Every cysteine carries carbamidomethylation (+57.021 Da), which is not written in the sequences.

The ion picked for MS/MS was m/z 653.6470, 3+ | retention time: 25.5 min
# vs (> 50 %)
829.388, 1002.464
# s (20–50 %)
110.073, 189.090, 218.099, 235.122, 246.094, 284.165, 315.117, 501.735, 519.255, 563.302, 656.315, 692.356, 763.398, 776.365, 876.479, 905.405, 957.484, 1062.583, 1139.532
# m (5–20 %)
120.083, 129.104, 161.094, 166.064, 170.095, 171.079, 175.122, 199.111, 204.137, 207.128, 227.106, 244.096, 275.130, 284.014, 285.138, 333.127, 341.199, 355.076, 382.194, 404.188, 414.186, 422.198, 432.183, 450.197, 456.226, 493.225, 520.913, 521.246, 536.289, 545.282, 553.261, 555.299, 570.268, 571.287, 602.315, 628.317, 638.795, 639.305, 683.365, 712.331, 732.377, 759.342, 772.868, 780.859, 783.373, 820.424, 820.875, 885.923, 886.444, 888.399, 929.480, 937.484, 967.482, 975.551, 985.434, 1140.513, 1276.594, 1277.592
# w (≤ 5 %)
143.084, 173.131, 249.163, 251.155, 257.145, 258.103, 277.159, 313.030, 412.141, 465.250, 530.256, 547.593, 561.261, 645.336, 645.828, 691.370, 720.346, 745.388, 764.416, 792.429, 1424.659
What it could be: {"TSLPHFHHPETSRPDSN": "99%"}
Theoretical neutral mass: 1957.9031 Da; Precursor error: +8.2 ppm; Explained intensity: 50%; Measured neutral mass: 1957.919 Da; Residues the ladder does not order: T1-S2, T11-R13, P14-N17
Assignments: {"immonium H": 110.073, "immonium F": 120.083, "a2": 161.094, "b2-H2O": 171.079, "b2": 189.090, "b3-H2O": 284.165, "internal-SRP": 341.199, "internal-PHF": 382.194, "internal-HFH": 422.198, "y4": 432.183, "internal-SRPD": 456.226, "y9-NH3^2": 493.225, "y9^2": 501.735, "internal-PHFH": 519.255, "b5": 536.289, "y14^3": 553.261, "y10-H2O^2": 561.261, "y10^2": 570.268, "y11^2": 638.795, "internal-PHFHH": 656.315, "b6": 683.365, "y12^2": 712.331, "y7-NH3": 759.342, "y7": 776.365, "y13^2": 780.859, "a7": 792.429, "b7": 820.424, "y14-NH3^2": 820.875, "y14^2": 829.388, "y15^2": 885.923, "y8": 905.405, "b8": 957.484, "y9-NH3": 985.434, "y9": 1002.464, "y10": 1139.532, "y11": 1276.594, "y11 13C": 1277.592}

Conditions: This one is from Homo sapiens. Fragmented using HCD.